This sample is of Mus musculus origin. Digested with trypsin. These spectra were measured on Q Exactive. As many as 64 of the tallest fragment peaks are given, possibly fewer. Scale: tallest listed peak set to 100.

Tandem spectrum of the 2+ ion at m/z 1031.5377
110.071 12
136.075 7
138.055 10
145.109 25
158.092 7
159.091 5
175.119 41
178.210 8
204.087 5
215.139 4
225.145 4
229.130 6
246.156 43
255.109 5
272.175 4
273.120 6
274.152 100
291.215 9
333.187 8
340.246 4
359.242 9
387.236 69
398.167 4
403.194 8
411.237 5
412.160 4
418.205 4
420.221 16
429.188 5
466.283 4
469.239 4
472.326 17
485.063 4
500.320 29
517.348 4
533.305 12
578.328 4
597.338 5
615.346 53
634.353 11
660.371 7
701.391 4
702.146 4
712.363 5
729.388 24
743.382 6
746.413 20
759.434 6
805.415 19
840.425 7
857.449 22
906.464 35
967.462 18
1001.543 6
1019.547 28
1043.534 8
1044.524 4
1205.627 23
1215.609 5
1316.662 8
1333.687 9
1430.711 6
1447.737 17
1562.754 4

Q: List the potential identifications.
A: [iTRAQ4plex]-ELLDNQWLTGNTLSSAR (very strong)

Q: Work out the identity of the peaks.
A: b1 274.152, b2 387.236, b4 615.346, y2 246.156, y1 175.119, y9 906.464, b3 500.320, y10 1019.547, cleaved tag 145.109, b5 729.388, y11 1205.627, b6 857.449, y8 805.415, a3 472.326, y13 1447.737, y4 420.221, y5 533.305, y6 634.353, a2 359.242, y12 1333.687, b7 1043.534, y4-NH3 403.194, y3 333.187, y12-NH3 1316.662, y1-NH3 158.092, b6-NH3 840.425, internal TGN 273.120, y13-NH3 1430.711, y2-NH3 229.130, y10-H2O 1001.543, b5-NH3 712.363, Imm-W 159.091, b4-H2O 597.338, internal NQW 429.188, internal TGN-H2O 255.109, internal LT 215.139, y14 1562.754, a5 701.391

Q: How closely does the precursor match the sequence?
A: The calculated m/z is 1031.5379, so the error is -0.2 ppm.

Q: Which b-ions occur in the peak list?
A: b1, b2, b3, b4, b5, b6 and b7.

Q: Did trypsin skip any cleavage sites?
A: Missed cleavages: none.

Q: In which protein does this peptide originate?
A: Serine/threonine-protein kinase 33 (Stk33, Q924X7), residues 370 to 386.